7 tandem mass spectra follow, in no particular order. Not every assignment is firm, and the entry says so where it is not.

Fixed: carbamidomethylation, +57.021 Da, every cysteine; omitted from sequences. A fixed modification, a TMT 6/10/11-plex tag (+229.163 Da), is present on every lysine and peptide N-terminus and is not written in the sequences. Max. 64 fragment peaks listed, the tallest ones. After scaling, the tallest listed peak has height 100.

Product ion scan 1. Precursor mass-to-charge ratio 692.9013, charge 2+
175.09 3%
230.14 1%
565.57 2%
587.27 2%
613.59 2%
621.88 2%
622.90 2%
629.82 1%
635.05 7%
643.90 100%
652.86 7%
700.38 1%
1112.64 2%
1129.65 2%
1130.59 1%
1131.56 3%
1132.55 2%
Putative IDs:
- KIS[Phospho]ITER (uncertain)
- KISIT[Phospho]ER (outside chance)
Localization is not certain.
Neutral mass: 1383.788 Da
Identified fragments for the first candidate: {"y1": 175.09, "b6-H3PO4": 1112.64, "precursor-H3PO4^2": 643.90}

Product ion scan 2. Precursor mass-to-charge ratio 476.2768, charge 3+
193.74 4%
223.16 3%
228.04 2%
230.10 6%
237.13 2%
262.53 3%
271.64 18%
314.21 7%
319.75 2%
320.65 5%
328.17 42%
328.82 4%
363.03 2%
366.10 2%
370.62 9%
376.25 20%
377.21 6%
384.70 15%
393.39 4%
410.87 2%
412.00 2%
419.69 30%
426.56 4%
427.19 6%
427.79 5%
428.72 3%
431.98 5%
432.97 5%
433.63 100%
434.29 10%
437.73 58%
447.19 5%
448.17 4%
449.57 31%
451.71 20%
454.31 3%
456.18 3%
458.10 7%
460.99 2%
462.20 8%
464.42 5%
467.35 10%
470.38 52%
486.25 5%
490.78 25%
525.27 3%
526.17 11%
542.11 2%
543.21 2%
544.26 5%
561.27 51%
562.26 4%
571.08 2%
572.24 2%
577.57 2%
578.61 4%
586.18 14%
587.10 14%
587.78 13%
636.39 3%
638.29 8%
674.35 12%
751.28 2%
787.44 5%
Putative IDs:
- RSS[Phospho]LLNAK (favoured)
- RS[Phospho]SLLNAK (outside chance)
- RS[Phospho]SILNAK (outside chance)
Neutral mass: 1425.809 Da
Identified fragments for the first candidate: {"y1": 376.25, "y2": 447.19, "y3": 561.27, "y4": 674.35, "y5": 787.44, "b5^2": 433.63, "b6^2": 490.78, "b7^2": 526.17, "b3-H3PO4^2": 271.64, "b4-H3PO4^2": 328.17, "b5-H3PO4^2": 384.70, "precursor-H2O^3": 470.38, "y3 iso1": 562.26}

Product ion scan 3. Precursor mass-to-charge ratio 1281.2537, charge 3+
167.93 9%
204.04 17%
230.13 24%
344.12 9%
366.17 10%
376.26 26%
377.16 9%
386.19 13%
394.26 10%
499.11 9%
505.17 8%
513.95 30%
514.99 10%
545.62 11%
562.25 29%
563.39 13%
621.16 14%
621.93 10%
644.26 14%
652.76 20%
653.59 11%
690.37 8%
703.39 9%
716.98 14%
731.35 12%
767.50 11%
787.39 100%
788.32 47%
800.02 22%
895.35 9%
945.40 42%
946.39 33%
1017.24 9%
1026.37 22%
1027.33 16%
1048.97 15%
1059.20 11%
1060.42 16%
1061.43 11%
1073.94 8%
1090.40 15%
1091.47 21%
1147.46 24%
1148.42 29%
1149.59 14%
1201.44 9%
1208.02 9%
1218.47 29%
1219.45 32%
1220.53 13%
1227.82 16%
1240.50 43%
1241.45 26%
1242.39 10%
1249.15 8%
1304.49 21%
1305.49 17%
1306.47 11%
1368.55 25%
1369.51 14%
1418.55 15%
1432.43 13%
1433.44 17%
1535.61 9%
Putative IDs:
- REESPM[Oxidation]DVDQPS[Phospho]PSAQDTQSIASDGTPQGEK (probable)
- REESPM[Oxidation]DVDQPSPS[Phospho]AQDTQSIASDGTPQGEK (outside chance)
Localization is not certain.
Cleavages seen: 17 of 30
Neutral mass: 3840.739 Da
Identified fragments for the first candidate: {"y1": 376.26, "y2": 505.17, "y3": 562.25, "y4": 690.37, "y5": 787.39, "y5^2": 394.26, "y7": 945.40, "y8": 1060.42, "y9": 1147.46, "y10": 1218.47, "y12": 1418.55, "y19^2": 1073.94, "b1": 386.19, "b3": 644.26, "b4": 731.35, "b4^2": 366.17, "b7": 1090.40, "b7^2": 545.62, "b9": 1304.49, "b9^2": 652.76, "b10": 1432.43, "b10^2": 716.98, "b12-H3PO4^2": 800.02, "b17-H3PO4^2": 1048.97, "y1 iso1": 377.16, "y3 iso1": 563.39, "y5 iso1": 788.32, "y8 iso1": 1061.43, "b9 iso1": 1305.49}

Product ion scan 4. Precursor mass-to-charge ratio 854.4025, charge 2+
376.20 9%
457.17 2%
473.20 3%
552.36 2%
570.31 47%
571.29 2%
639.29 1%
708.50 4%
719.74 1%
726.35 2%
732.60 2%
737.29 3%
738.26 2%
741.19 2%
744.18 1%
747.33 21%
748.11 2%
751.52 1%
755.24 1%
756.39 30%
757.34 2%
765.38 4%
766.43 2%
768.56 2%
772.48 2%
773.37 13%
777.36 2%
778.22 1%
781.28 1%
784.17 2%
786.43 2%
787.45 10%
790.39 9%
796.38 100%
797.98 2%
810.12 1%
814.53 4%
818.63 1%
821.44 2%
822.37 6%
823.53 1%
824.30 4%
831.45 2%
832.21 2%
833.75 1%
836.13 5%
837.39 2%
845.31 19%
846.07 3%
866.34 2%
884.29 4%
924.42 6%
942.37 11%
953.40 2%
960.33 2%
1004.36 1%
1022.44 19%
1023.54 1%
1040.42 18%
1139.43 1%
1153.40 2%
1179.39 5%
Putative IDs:
- AS[Phospho]SLSESS[Phospho]PPK (uncertain)
- ASS[Phospho]LSESS[Phospho]PPK (outside chance)
- ASSLS[Phospho]ESS[Phospho]PPK (outside chance)
Localization is not certain.
Neutral mass: 1706.790 Da
Identified fragments for the first candidate: {"y1": 376.20, "y2": 473.20, "y5": 824.30, "b6": 884.29, "y3-H2O": 552.36, "y4-H3PO4": 639.29, "y5-H3PO4": 726.35, "y7-H3PO4": 942.37, "y7-H2O": 1022.44, "b3-H3PO4": 457.17, "b6-H3PO4": 786.43, "b6-H2O": 866.34, "y3 or b4-H3PO4": 570.31, "y7 or b8-H3PO4": 1040.42, "precursor-H2O^2": 845.31, "y7-H2O iso1": 1023.54}

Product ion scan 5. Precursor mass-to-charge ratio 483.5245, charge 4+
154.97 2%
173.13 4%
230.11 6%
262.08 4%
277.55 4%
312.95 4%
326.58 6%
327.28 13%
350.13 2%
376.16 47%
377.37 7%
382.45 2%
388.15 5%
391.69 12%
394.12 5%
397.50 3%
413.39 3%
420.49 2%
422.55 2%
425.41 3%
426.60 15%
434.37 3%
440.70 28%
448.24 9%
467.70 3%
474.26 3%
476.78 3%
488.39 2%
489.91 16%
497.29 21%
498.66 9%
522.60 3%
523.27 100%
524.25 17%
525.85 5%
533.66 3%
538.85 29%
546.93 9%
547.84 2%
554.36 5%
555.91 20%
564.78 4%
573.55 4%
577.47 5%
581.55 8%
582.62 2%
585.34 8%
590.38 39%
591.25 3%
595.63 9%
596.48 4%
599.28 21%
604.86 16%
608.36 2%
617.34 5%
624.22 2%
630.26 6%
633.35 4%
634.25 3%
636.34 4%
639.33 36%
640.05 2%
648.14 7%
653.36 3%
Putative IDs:
- RVS[Phospho]VELTNSLFK (secure)
Cleavages seen: 6 of 11
Neutral mass: 1930.069 Da
Identified fragments: {"y1": 376.16, "y2": 523.27, "y3": 636.34, "b5^2": 440.70, "b6^2": 497.29, "b8^2": 604.86, "b3-H3PO4": 554.36, "b4-H3PO4": 653.36, "b5-H3PO4^2": 391.69, "b6-H3PO4^2": 448.24, "b7-H3PO4^2": 498.66, "b7-H2O^2": 538.85, "b8-H3PO4^2": 555.91, "b9-H3PO4^2": 599.28, "b9-H2O^2": 639.33, "y2 iso1": 524.25}

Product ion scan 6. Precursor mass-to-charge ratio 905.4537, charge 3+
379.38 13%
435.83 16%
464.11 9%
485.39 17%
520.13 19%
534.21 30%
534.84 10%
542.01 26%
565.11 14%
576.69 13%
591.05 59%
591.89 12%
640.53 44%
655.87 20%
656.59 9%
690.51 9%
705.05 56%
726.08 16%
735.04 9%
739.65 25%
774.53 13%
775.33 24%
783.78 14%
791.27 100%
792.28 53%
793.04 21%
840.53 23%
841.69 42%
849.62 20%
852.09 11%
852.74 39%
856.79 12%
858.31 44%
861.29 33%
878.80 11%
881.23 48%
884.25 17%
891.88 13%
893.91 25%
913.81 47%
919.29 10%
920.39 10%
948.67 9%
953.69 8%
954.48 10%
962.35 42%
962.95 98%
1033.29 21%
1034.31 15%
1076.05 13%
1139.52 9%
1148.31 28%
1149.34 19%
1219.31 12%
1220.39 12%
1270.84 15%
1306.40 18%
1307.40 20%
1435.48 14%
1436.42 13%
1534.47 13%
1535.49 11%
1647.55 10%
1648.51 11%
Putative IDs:
- KTS[Phospho]LVIVESADNQPETCER (favoured)
- KT[Phospho]SLVIVESADNQPETCER (outside chance)
Localization is not certain.
Neutral mass: 2713.339 Da
Identified fragments for the first candidate: {"y3": 464.11, "y4": 565.11, "y6": 791.27, "y7": 919.29, "y8": 1033.29, "y9": 1148.31, "y10": 1219.31, "y11": 1306.40, "y12": 1435.48, "y13": 1534.47, "y14": 1647.55, "b5^2": 534.21, "b7^2": 640.53, "b8^2": 705.05, "b10^2": 783.78, "b11^2": 841.69, "b13^2": 962.95, "b15^2": 1076.05, "b18^2": 1270.84, "b3-H3PO4^2": 379.38, "b4-H3PO4^2": 435.83, "b5-H3PO4^2": 485.39, "b6-H3PO4^2": 542.01, "b8-H3PO4^2": 655.87, "b10-H3PO4^2": 735.04, "b12-H3PO4^2": 849.62, "b13-H3PO4^2": 913.81, "b6^2 or b7-H3PO4^2": 591.05, "y6 iso1": 792.28, "y8 iso1": 1034.31, "y9 iso1": 1149.34, "y10 iso1": 1220.39, "y12 iso1": 1436.42, "y13 iso1": 1535.49, "y14 iso1": 1648.51}

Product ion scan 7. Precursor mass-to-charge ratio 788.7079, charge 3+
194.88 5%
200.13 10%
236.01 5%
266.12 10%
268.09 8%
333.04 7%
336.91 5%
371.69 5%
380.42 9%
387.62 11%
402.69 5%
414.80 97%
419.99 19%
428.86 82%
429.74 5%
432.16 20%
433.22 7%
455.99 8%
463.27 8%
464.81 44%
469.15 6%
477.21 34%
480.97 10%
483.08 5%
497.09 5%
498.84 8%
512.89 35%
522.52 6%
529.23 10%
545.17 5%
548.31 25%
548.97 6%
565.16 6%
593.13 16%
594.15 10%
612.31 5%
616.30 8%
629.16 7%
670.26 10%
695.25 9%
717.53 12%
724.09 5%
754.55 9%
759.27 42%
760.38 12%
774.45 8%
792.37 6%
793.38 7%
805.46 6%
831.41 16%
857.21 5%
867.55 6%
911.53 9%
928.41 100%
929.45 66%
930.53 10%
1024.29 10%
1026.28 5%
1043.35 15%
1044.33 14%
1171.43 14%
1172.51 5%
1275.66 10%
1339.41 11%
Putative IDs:
- EM[Oxidation]SPS[Phospho]PPAAQDPGGTALVSAR (uncertain)
- EM[Oxidation]S[Phospho]PSPPAAQDPGGTALVSAR (uncertain)
Localization is not certain.
Neutral mass: 2363.102 Da
Identified fragments for the first candidate: {"y3": 333.04, "y4": 432.16, "y5": 545.17, "y6": 616.30, "y8": 774.45, "y8^2": 387.62, "y9": 831.41, "y10": 928.41, "y10^2": 464.81, "y11": 1043.35, "y12": 1171.43, "y16^2": 754.55, "b3": 593.13, "b5": 857.21, "b5-H3PO4": 759.27, "b9-H3PO4^2": 548.31, "b10-H3PO4^2": 612.31, "b11-H3PO4^2": 670.26, "a3": 565.16, "y4 iso1": 433.22, "b5-H3PO4 iso1": 760.38, "y10 iso1": 929.45, "y12 iso1": 1172.51}

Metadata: The origin of the sample is Homo sapiens. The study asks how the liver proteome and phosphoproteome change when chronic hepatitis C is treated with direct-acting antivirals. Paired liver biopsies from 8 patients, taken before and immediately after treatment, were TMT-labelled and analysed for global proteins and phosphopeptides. Measurements were performed with Orbitrap Fusion as the instrument. Fragment tolerance: 0.5 m/z.